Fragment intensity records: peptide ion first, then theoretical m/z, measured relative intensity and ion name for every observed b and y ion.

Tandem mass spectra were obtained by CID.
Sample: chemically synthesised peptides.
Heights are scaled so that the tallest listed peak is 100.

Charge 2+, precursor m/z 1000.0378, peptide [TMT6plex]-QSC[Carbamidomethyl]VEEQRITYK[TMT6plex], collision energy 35
358.229  19 = b1
376.276  33 = y1
445.261  12 = b2
519.319  17 = y6^2+
539.339  26 = y2
583.840  8 = y7^2+
605.291  33 = b3
623.806  8 = b8^2+
640.387  32 = y3
648.361  10 = y8^2+
680.348  7 = b9^2+
697.896  4 = y9^2+
704.360  24 = b4
730.872  12 = b10^2+
753.471  36 = y4
777.911  8 = y10^2+
812.404  18 = b11^2+
821.427  54 = y11^2+
833.402  72 = b5
909.572  15 = y5
962.445  100 = b6
1037.630  86 = y6
1090.504  14 = b7
1166.673  49 = y7
1246.605  18 = b8
1295.716  24 = y8
1359.689  6 = b9
1394.784  14 = y9
1460.736  7 = b10
1554.815  10 = y10
1623.800  15 = b11
1641.847  35 = y11

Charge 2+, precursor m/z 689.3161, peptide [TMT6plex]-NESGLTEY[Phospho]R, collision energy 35
344.213  42 = b1
381.165  2 = y5^2+
409.676  1 = y6^2+
418.149  82 = y2
473.256  100 = b2
517.713  27 = y8^2+
547.191  18 = y3
560.288  47 = b3
617.309  40 = b4
648.239  49 = y4
730.393  63 = b5
761.323  14 = y5
818.344  40 = y6
831.441  39 = b6
905.376  82 = y7
960.484  88 = b7
1034.419  21 = y8
1203.513  42 = b8

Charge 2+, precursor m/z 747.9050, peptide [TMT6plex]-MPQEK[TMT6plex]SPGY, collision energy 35
336.155  6 = y3
361.211  40 = b1
423.187  2 = y4
536.815  20 = b5^2+
567.803  26 = y8^2+
580.331  44 = b6^2+
586.322  4 = b3
628.857  2 = b7^2+
657.368  19 = b8^2+
715.365  32 = b4
780.445  18 = y5
909.488  8 = y6
1037.547  2 = y7
1072.623  3 = b5
1134.599  100 = y8
1159.655  6 = b6

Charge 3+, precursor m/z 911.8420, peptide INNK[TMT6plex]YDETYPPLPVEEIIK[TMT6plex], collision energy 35
376.276  7 = y1
489.360  7 = y2
528.829  4 = y7^2+
602.444  2 = y3
604.311  2 = b8^2+
633.897  2 = y9^2+
682.424  100 = y10^2+
685.843  9 = b9^2+
699.435  1 = b4
731.486  3 = y4
734.370  3 = b10^2+
763.955  7 = y11^2+
782.896  3 = b11^2+
814.479  2 = y12^2+
839.438  10 = b12^2+
860.529  5 = y5
862.498  3 = b5
879.000  9 = y13^2+
887.964  2 = b13^2+
937.498  2 = b14^2+
959.597  1 = y6
977.525  2 = b6
1002.020  1 = b15^2+
1056.650  16 = y7
1066.541  3 = b16^2+
1106.568  1 = b7
1123.083  9 = b17^2+
1169.734  1 = y8
1179.625  7 = b18^2+
1207.616  3 = b8
1253.696  1 = y17^2+
1266.787  6 = y9
1363.840  27 = y10
1370.679  45 = b9
1677.869  3 = b12

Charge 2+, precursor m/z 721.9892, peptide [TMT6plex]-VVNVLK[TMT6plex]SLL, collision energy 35
329.239  28 = b1
428.307  17 = b2
542.350  31 = b3
556.384  52 = b6^2+
557.873  2 = y8^2+
599.900  64 = b7^2+
641.418  27 = b4
656.442  100 = b8^2+
689.476  23 = y4
754.502  17 = b5
802.560  29 = y5
901.628  11 = y6
1015.671  30 = y7
1114.740  41 = y8

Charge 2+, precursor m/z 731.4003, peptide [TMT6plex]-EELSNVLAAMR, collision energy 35
306.159  5 = y2
330.697  4 = y6^2+
359.213  53 = b1
377.197  26 = y3
431.234  8 = y8^2+
448.234  20 = y4
488.255  96 = b2
561.318  27 = y5
601.339  75 = b3
660.386  31 = y6
688.371  62 = b4
774.429  30 = y7
802.414  82 = b5
861.461  100 = y8
901.483  98 = b6
974.545  96 = y9
1014.567  77 = b7
1085.604  97 = b8
1103.588  93 = y10
1156.641  71 = b9
1287.682  49 = b10

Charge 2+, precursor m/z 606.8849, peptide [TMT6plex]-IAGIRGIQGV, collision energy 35
303.166  4 = y3
315.190  22 = y6^2+
343.254  39 = b1
370.753  20 = b5^2+
399.263  11 = b6^2+
414.291  21 = b2
455.805  13 = b7^2+
471.313  16 = b3
473.272  1 = y5
519.835  58 = b8^2+
548.345  24 = b9^2+
584.397  30 = b4
629.373  7 = y6
740.498  8 = b5
742.457  6 = y7
797.519  2 = b6
799.478  35 = y8
870.516  100 = y9
910.604  7 = b7
1038.662  7 = b8
1095.684  1 = b9

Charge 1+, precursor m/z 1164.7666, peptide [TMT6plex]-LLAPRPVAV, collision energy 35
343.254  14 = b1
385.245  4 = y4
456.338  53 = b2
527.375  100 = b3
541.346  1 = y5
624.428  4 = b4
638.398  25 = y6
709.436  15 = y7
780.529  58 = b5
822.520  10 = y8
877.582  2 = b6
976.651  14 = b7
1047.688  48 = b8